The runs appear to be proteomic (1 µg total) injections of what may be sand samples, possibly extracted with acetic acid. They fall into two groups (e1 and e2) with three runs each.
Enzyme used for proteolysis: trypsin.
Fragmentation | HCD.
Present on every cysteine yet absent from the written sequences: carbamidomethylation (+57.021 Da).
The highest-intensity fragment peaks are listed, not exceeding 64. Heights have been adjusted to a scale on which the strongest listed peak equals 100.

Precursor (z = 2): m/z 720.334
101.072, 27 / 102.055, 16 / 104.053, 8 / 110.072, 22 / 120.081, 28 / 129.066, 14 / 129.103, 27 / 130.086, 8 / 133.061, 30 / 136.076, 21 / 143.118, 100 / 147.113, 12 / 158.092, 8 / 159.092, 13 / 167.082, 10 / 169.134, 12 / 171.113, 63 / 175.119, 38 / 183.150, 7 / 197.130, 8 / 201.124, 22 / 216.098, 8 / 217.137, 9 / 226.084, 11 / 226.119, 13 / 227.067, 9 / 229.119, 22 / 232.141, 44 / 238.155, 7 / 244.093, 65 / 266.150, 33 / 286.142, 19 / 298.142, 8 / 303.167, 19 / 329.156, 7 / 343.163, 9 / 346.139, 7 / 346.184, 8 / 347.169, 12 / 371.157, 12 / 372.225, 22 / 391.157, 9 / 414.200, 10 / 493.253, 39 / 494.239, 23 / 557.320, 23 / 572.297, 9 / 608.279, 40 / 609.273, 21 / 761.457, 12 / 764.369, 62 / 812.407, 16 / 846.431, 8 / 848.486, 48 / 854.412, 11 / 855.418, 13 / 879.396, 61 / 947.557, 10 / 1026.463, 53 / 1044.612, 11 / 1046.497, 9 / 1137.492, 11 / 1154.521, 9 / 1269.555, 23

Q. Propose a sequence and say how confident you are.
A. AVDQFN[Deamidated]GVDFNGR
Confidence: 0.99

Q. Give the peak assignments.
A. 101.072 -> immonium Q; 120.081 -> immonium F; 143.118 -> a2; 158.092 -> y1-NH3; 171.113 -> b2; 175.119 -> y1; 216.098 -> DQ-CO internal; 232.141 -> y2; 244.093 -> DQ internal; 286.142 -> b3; 329.156 -> y3-NH3; 343.163 -> VDQ internal; 346.184 -> y3; 414.200 -> b4; 493.253 -> y4; 608.279 -> y5; 764.369 -> y7; 879.396 -> y8; 1026.463 -> y9; 1137.492 -> y10-NH3; 1154.521 -> y10; 1269.555 -> y11

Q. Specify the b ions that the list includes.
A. b2, b3 and b4.